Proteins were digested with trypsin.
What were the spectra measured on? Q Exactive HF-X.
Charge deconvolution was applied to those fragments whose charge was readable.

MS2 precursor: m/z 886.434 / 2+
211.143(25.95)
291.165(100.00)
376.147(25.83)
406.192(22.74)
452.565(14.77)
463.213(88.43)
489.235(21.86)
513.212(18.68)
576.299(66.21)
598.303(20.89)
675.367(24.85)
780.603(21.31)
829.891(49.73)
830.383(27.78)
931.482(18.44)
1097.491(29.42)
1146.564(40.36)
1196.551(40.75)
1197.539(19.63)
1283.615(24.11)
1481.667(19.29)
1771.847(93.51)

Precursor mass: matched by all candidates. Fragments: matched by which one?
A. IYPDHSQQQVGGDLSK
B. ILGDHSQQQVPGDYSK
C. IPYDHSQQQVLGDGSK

C, namely IPYDHSQQQVLGDGSK.

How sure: 99%
Peaks accounted for: 211.143 [b(2)], 291.165 [y(3)], 376.147 [internal PYD], 406.192 [y(4)], 463.213 [y(5)], 489.235 [b(4)], 576.299 [y(6)], 675.367 [y(7)], 829.891 [y(15)^2+], 931.482 [y(9)], 1097.491 [b(9)], 1146.564 [y(11)], 1196.551 [b(10)], 1283.615 [y(12)], 1771.847 [precursor]